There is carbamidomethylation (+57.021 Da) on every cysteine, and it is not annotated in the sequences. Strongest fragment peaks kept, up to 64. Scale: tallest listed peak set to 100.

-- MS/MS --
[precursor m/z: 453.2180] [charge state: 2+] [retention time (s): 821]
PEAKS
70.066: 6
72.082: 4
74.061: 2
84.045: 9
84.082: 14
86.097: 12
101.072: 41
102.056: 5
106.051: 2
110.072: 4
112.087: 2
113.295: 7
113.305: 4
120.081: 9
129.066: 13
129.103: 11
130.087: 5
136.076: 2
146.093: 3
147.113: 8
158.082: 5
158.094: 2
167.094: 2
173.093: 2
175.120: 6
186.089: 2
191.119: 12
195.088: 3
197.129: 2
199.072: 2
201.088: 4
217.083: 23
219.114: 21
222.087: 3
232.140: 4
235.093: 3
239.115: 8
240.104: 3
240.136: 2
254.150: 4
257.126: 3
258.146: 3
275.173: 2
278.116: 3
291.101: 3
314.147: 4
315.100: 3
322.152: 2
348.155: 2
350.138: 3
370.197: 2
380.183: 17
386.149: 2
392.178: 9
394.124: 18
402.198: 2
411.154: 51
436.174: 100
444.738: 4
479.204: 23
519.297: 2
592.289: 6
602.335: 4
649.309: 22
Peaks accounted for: 84.045 Q-NH3 immonium, 86.097 L/I immonium, 101.072 a2, 112.087 R-NH3 immonium, 129.066 b2, 158.094 y1-NH3, 175.120 y1, 232.140 y2, 239.115 b3-H2O, 240.104 y4^2, 240.136 int(GIS-H2O), 257.126 b3, 258.146 int(GIS), 314.147 b4, 380.183 y7-H2O^2, 479.204 y4, 592.289 y5, 649.309 y6
Possible sequences:
* GAQGISCGR (0.99)
Modified residues: only the fixed ones | Calculated monoisotopic mass: 904.4185 Da | Error: +3.3 ppm | Explained intensity: 32% | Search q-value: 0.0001 | Protein: Enhancer of mRNA-decapping protein 3 (EDC3, Q96F86) | Measured neutral mass: 904.421 Da | Residues the ladder does not order: G1-A2, S6-C7

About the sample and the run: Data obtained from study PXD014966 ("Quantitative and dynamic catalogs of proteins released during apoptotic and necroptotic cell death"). The biological material was derived from Homo sapiens. Experimental condition: time: 7 h; method: label-free. The proteins had been digested by trypsin. Frag. method: HCD.